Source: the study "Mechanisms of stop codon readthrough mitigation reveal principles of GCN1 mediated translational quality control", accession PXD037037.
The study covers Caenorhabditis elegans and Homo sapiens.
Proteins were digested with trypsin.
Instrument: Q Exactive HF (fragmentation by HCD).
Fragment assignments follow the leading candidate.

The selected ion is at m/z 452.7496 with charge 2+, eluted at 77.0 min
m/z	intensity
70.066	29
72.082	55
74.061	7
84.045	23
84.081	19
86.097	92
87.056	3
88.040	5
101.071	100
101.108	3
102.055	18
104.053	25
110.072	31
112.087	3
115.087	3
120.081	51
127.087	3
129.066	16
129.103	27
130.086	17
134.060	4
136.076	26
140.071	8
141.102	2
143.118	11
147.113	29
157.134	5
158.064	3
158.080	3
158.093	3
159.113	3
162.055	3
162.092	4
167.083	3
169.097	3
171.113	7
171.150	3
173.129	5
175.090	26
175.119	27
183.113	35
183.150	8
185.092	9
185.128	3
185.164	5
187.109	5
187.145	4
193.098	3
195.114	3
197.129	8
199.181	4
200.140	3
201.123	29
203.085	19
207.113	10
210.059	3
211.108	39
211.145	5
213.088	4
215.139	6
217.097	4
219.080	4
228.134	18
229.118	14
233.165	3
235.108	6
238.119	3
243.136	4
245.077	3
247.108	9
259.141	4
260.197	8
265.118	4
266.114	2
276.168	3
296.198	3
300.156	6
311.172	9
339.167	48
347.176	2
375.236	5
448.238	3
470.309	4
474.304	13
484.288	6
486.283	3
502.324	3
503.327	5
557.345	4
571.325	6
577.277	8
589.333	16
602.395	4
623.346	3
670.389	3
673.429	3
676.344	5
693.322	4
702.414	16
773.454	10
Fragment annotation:
y1 +R 175.119
y2 +T 276.168
y3 +V 375.236
y4 +V 474.304
y5 +D 589.333
y6 +L 702.414
y7 +A 773.454
b2 +MA 203.085
y1-17 158.093
y2-17 259.141
y5-18 571.325
a2 175.090
int ALD 300.156
immonium V 72.082
immonium T 74.061
immonium L/I 86.097
immonium D 88.040
immonium M 104.053
immonium R-17 112.087
Best match: MALDVVTR (confident, 99%)
Formula: C38H69N11O12S; Precursor error: -0.2 ppm; Matched intensity: 29%; Backbone bonds with an ion: 7 of 7; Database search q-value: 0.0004; Protein match: Peptidase_M13_N domain-containing protein (nep-17, O45569); Location: 1058-1065; Protein's organism: Caenorhabditis elegans; Order not fixed by the main ion series: none